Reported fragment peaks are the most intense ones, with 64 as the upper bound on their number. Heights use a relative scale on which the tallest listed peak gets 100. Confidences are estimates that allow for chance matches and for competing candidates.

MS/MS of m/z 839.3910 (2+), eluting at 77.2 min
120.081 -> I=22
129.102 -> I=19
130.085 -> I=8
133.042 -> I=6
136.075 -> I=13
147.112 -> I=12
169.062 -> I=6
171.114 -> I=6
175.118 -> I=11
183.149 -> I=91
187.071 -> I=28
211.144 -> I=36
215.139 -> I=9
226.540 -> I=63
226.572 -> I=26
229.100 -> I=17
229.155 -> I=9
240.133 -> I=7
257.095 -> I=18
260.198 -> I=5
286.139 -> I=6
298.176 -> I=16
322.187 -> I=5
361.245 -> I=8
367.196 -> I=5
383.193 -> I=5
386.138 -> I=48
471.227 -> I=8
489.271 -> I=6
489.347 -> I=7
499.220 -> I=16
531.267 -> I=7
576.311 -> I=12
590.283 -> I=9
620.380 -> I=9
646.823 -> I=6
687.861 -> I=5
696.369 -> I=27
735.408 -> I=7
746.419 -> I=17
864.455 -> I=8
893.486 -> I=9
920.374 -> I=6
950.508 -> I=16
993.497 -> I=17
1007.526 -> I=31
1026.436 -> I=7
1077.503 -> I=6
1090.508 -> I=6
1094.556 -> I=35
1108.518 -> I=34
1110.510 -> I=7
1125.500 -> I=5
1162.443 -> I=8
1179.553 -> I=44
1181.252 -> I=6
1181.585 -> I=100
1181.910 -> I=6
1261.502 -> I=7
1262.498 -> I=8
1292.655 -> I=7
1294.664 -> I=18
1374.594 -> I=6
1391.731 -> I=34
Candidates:
- C[Pyro-carbamidomethyl]LEIADEEDMKTIK | 75%
Observed mass: 1676.767 Da
Assigned peaks:
mz,ion
129.102,y1-H2O
130.085,y1-NH3
147.112,y1
229.100,a2
257.095,b2
260.198,y2
361.245,y3
386.138,b3
471.227,a4
489.347,y4
499.220,b4
590.283,y10(2+)
620.380,y5
646.823,y11(2+)
735.408,y6
864.455,y7
993.497,y8
1090.508,y9-H2O
1108.518,y9
1179.553,y10
1292.655,y11

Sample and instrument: Organism of origin: Fervidobacterium pennivorans DSM 9078. Experimental condition: strain: DSM 9078; genome: CP003260. The peptides come from proteins digested with trypsin. The peptides were measured on Orbitrap Exploris 480.